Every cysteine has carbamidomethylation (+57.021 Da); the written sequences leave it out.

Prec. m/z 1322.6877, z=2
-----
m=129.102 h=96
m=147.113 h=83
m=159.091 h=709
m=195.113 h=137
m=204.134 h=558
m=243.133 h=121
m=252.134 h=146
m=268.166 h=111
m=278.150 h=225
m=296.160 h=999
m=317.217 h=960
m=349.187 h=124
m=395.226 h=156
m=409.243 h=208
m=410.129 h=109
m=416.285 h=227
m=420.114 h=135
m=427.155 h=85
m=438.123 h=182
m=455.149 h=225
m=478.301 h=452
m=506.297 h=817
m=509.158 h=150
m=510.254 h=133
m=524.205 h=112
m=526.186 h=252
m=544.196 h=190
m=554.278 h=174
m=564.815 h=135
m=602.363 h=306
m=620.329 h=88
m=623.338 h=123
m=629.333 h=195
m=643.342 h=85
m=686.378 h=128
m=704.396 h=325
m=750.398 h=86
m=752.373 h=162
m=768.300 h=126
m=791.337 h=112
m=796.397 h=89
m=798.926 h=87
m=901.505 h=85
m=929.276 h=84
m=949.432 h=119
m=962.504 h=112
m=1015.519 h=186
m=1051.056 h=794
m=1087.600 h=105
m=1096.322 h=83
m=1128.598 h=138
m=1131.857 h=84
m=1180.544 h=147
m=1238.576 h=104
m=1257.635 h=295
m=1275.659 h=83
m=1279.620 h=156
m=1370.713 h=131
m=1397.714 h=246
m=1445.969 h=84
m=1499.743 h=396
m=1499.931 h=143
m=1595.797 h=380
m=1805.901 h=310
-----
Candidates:
* N[+0.9840]GQGDAPPTPLPTPVDLELEWVLGK (confidence 0.85)
* NGQ[+0.9840]GDAPPTPLPTPVDLELEWVLGK (confidence 0.05)
Monoisotopic mass: 2643.3432 Da
Error: +6.7 ppm
Backbone bonds with an ion: 6 of 24
Measured neutral mass: 2643.361 Da
Identified fragments, taking the likeliest candidate: {"129.102": "y1-H2O+", "147.113": "y1+", "159.091": "imm. W", "204.134": "y2+", "278.150": "internal PPT-H2O", "296.160": "internal PPT", "317.217": "y3+", "395.226": "internal PTPV", "409.243": "internal PTPL", "416.285": "y4+", "455.149": "b5-H2O+", "506.297": "internal PPTPL", "510.254": "internal PTPVD", "526.186": "b6-H2O+", "544.196": "b6+", "554.278": "internal PVDLE", "602.363": "y5+", "623.338": "internal PTPVDL"}

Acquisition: The origin of the sample is Homo sapiens. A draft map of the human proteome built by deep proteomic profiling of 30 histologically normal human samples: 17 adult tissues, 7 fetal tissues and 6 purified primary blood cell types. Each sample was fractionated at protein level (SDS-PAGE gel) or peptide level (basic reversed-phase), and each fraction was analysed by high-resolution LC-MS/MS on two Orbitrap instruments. Conditions of this sample: clinical group: histologically normal; time: adult; material: CD8+ T cells; extract: basic reversed-phase peptide fractionation; method: basic reversed-phase fractionation, LTQ Orbitrap Elite; fraction: 21. Proteolysis was carried out with trypsin. Tandem mass spectra were obtained by HCD.